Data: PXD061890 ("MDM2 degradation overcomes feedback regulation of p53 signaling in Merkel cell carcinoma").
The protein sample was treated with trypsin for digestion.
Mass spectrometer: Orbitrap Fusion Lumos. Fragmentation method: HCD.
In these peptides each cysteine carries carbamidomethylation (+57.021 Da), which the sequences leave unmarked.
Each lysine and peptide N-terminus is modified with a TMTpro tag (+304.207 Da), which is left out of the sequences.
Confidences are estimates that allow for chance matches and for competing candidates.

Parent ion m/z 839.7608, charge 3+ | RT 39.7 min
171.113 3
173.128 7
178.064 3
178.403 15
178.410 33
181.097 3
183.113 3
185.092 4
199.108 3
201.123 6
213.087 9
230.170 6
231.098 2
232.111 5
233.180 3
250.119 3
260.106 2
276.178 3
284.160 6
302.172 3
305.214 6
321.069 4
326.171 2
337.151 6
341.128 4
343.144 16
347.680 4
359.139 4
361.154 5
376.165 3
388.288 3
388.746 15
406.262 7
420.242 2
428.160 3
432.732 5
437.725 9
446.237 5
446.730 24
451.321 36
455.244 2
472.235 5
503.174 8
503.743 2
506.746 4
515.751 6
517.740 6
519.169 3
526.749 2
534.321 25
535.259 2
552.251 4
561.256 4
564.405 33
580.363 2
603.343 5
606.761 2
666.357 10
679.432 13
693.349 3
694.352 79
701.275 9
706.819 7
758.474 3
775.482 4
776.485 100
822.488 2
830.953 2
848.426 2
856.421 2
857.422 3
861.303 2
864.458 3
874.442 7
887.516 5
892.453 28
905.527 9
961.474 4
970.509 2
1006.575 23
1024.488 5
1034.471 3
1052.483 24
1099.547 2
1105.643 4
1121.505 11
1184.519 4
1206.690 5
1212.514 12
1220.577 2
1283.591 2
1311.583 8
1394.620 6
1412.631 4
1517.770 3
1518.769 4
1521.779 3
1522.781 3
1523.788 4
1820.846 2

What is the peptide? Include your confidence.
TQCPTCCVTVTEPDLK (confident)

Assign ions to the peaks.
451.321 [y1]; 564.405 [y2]; 679.432 [y3]; 776.485 [y4]; 388.746 [y4++]; 905.527 [y5]; 1006.575 [y6]; 1105.643 [y7]; 1206.690 [y8]; 406.262 [b1]; 534.321 [b2]; 694.352 [b3]; 892.453 [b5]; 1052.483 [b6]; 1212.514 [b7]; 1311.583 [b8]; 1412.631 [b9]; 758.474 [y4-H2O]; 887.516 [y5-H2O]; 874.442 [b5-H2O]; 1034.471 [b6-H2O]; 1394.620 [b9-H2O]; 1820.846 [b13-H2O]; 666.357 [a3]; 864.458 [a5]; 1024.488 [a6]; 1184.519 [a7]; 1283.591 [a8]; 171.113 [internal-PT-CO]; 173.128 [internal-VT-CO]; 181.097 [internal-PT-H2O]; 183.113 [internal-VT-H2O]; 185.092 [internal-PD-CO]; 199.108 [internal-PT]; 201.123 [internal-VT]; 213.087 [internal-PD]; 231.098 [internal-TE]; 232.111 [internal-CV-CO]; 260.106 [internal-CV]; 284.160 [internal-TVT-H2O]; 302.172 [internal-TVT]; 321.069 [internal-CC]; 326.171 [internal-PDL]; 341.128 [internal-CPT-H2O]; 343.144 [internal-CVT-H2O]; 359.139 [internal-CPT]; 361.154 [internal-CVT]; 519.169 [internal-CPTC]; 305.214 [intact tag]

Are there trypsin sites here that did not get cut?
No missed sites.

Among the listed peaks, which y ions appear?
y1, y2, y3, y4, y5, y6, y7 and y8.

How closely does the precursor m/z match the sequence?
The calculated m/z is 839.7596, so the error is +1.4 ppm.